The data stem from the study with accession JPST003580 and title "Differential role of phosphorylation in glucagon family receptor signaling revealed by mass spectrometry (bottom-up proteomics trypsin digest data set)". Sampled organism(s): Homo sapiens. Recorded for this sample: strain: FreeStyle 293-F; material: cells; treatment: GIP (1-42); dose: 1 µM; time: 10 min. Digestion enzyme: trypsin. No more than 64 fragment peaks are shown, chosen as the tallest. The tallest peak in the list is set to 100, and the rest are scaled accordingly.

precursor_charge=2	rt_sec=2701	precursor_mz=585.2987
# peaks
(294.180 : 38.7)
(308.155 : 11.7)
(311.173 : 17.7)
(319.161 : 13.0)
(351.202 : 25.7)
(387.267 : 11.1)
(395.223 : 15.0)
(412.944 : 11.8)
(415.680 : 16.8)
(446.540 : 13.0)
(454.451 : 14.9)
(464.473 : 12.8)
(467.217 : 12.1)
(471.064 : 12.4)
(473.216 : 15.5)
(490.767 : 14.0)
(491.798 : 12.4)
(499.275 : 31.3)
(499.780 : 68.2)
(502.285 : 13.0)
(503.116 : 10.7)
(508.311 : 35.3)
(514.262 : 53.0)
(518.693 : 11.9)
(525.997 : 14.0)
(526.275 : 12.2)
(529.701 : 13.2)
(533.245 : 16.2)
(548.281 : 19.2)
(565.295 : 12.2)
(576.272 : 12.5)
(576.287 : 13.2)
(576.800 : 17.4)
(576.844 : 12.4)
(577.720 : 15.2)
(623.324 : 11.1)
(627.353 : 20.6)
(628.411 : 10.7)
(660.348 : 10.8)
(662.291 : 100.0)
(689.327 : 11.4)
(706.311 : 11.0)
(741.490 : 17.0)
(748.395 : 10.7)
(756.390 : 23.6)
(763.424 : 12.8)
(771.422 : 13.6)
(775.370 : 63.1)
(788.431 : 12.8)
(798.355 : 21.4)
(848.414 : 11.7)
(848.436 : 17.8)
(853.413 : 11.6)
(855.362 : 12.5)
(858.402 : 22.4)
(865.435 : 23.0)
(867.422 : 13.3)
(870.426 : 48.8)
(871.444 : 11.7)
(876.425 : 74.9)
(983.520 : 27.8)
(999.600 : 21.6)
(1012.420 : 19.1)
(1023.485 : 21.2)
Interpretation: (+57.02)-DRGFELTFK (60%) / D(+57.02)RGFELTFK (25%)
Source protein: Dolichyl-diphosphooligosaccharide--protein glycosyltransferase 48 kDa subunit (DDOST, P39656); Location: 69-77; Organism: Homo sapiens; Neutral mass: 1168.583 Da
Fragment ions for the first candidate: 662.291 -> b5, 876.425 -> b7, 775.370 -> b6, 294.180 -> y2, 508.311 -> y4, 499.275 -> y8 2+, 858.402 -> b7-H2O, 1023.485 -> b8, 533.245 -> b4, 490.767 -> y8-NH3 2+, 576.287 -> precursor-H2O 2+